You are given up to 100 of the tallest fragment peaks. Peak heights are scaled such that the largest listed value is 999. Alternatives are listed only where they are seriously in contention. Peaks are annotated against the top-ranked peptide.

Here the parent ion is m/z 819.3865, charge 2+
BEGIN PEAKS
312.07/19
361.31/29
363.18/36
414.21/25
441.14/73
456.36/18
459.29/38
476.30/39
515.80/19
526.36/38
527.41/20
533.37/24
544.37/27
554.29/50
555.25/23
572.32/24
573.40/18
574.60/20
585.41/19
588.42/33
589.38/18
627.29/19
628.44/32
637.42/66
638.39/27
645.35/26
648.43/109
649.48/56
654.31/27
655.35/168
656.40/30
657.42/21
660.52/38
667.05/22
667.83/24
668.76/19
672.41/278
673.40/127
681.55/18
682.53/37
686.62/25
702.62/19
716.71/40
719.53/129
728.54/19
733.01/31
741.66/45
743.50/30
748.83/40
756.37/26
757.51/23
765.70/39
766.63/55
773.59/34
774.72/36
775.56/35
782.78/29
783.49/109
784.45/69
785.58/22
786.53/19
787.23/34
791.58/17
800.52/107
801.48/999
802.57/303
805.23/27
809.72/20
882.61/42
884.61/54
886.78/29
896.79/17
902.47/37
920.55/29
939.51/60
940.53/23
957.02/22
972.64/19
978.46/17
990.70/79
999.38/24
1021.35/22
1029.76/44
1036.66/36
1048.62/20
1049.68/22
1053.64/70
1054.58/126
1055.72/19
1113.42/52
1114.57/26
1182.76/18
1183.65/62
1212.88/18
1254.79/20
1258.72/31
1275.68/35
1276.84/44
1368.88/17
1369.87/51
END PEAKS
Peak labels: {"y5": 533.37, "y6 +N(deam)": 648.43, "y7 +A": 719.53, "y8 +Y": 882.61, "y9 +G": 939.51, "y10 +N": 1053.64, "b10": 990.70, "b13 +N(deam)GI": 1275.68, "y10-NH3": 1036.66, "b7-NH3": 682.53, "b9-NH3": 902.47, "b13-NH3": 1258.72, "y6 isotope": 649.48, "y9 isotope": 940.53}
Best hit: GVIDAENGYAN(deam)GISEK
Estimated confidence: 0.98
Formula: C69H108N18O28
Theoretical neutral mass: 1636.7580 Da
Precursor error: +0.2 ppm
Explained intensity: 14%
Cleavages seen: 7 of 15
From protein: Peptide methionine sulfoxide reductase MsrA (msrA, A0AAE2JTE4)
Residues: 24-39
Neutral mass: 1636.758 Da
Order taken from the database: G1-E6, G12-I13, S14-K16

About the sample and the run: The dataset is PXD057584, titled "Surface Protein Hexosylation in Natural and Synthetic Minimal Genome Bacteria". The study's record names Mycoplasmoides genitalium G37 and Mycoplasma mycoides subsp. capri str. GM12. Experimental condition: strain: JCVI-Syn3A; material: membrane-enriched cell fraction; genotype: synthetic minimal genome; medium: SP4 medium with 3 mg/mL maltose; time: stationary phase; extract: trypsin/Lys-C digest, C18 cleanup. Proteins were cut into peptides with trypsin. Mass spectrometer used: LTQ Orbitrap Velos Pro. MS2 resolution: low (0.5 m/z tolerance).